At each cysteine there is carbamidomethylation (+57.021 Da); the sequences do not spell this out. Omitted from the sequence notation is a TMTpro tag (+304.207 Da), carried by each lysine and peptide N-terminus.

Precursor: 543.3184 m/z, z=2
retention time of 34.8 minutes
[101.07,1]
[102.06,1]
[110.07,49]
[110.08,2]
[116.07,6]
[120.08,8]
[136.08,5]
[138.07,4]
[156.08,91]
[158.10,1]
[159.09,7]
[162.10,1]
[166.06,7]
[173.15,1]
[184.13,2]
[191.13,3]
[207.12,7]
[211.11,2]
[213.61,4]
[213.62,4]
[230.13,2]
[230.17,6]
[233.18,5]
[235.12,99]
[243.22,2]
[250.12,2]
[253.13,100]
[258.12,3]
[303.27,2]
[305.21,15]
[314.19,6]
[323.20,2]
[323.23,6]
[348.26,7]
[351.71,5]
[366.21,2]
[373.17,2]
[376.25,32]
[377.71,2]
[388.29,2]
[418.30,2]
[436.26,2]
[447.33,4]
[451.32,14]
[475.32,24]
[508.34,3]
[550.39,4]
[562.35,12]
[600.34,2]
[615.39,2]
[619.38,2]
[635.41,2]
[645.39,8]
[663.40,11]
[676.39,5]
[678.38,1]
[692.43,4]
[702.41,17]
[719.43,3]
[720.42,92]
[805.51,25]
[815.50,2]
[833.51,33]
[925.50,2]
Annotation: 110.07 imm H | 138.07 y1-18 | 156.08 y1 | 235.12 y2-18 | 253.13 y2 | 305.21 whole tag | 348.26 a1 | 366.21 y3 | 376.25 b1 | 447.33 a2 | 475.32 b2 | 562.35 b3 | 635.41 a4 | 645.39 b4-18 | 663.40 b4 | 692.43 a5 | 702.41 b5-18 | 720.42 b5 | 805.51 a6 | 815.50 b6-18 | 833.51 b6
Shortlist:
- AVSTGLPH 0.99
Chemical formula: C42[13C]7H81N11[15N]2O14 | Monoisotopic mass: 1084.6201 Da | Mass error: +1.9 ppm | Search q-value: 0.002 | Protein: Cullin-2 (CUL2, Q13617) | Residues: 303-310 | Taxon: Homo sapiens | Observed mass: 1084.622 Da | Peptide ends: one end was not made by the enzyme | Order not shown by the fragments: none

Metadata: The sample was sourced from Homo sapiens. Thermal proteome profiling of 20 childhood B cell precursor acute lymphoblastic leukemia cell lines was used to detect functional proteoform groups from peptide melting curves and to link proteoform thermal stability to drug sensitivity. Each TMTpro 16-plex set combines eight heating temperatures (41–63 °C) of two cell lines and was deeply fractionated by HiRIEF before LC-MS/MS. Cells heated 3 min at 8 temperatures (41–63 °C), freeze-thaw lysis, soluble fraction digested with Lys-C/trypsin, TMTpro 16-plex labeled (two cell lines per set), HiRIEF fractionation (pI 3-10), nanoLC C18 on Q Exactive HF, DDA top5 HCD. Recorded for this sample: material: cells; health: childhood B cell precursor acute lymphoblastic leukemia; extract: soluble protein after heat treatment; fraction: 55. Proteolysis was carried out with trypsin. Recorded with HCD fragmentation (instrument: Q Exactive HF).